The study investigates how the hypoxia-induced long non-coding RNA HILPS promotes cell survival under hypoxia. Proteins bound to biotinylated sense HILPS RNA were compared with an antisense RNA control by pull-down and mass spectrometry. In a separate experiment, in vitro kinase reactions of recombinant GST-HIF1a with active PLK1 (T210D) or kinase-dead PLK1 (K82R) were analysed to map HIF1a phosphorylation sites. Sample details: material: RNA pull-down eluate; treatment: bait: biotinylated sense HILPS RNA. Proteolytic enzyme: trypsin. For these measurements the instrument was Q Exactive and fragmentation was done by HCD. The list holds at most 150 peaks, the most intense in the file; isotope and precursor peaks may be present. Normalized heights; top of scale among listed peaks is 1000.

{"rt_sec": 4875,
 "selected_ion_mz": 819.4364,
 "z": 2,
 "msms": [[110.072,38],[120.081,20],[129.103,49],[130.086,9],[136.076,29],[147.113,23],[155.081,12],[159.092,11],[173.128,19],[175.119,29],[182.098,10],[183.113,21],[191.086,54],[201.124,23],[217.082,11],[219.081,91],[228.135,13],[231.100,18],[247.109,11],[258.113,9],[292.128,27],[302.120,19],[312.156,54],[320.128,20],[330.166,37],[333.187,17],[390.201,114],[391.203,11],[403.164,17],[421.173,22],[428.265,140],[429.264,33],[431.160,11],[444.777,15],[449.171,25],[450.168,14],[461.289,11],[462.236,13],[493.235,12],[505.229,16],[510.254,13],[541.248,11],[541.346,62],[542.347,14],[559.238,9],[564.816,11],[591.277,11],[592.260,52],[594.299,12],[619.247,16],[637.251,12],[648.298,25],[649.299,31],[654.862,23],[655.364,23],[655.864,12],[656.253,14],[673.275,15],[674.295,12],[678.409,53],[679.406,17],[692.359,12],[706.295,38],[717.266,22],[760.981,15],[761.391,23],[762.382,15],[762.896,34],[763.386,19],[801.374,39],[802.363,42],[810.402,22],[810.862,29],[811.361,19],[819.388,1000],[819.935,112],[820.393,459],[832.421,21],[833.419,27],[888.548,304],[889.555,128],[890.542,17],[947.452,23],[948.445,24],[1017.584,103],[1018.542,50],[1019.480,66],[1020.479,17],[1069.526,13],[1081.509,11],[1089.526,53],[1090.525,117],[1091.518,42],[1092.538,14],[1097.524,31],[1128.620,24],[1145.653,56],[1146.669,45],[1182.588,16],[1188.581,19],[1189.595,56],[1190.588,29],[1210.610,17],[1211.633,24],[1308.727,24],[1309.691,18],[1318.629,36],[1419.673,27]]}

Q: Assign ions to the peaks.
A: 175.119 y(1) +R, 428.265 y(4) +PGV, 541.346 y(5) +L, 678.409 y(6) +H, 888.548 y(8) +PL, 444.777 y(8)^2, 1017.584 y(9) +E, 1145.653 y(10) +Q, 1308.727 y(11) +Y, 654.862 y(11)^2, 762.896 y(13)^2 +SQ[Deamidated], 201.124 b(2) +LS, 330.166 b(3) +Q[Deamidated], 493.235 b(4) +Y, 1097.524 b(9), 1210.610 b(10) +L, 1128.620 y(10)-17, 564.816 y(10)-17^2, 183.113 b(2)-18, 312.156 b(3)-18, 173.128 a(2), 421.173 int Q[Deamidated]YQ, 461.289 int PLHL, 110.072 imm(H), 136.076 imm(Y), 429.264 y(4) M+1, 542.347 y(5) M+1, 655.364 y(11)^2 M+1, 655.864 y(11)^2 M+2, 679.406 y(6) M+1, 889.555 y(8) M+1

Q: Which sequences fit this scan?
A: LSQ[Deamidated]YQEPLHLPGVR
Estimated confidence: 99%
Also possible: none found

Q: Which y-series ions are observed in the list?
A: y1, y4, y5, y6, y8, y9, y10, y11 and y13.

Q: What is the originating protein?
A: Propionyl-CoA carboxylase alpha chain, mitochondrial (PCCA, P05165), residues 417 to 430.

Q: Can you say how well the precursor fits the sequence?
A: With a calculated m/z of 819.4359, the error comes to +0.6 ppm.

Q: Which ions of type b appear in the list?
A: b2, b3, b4, b9 and b10.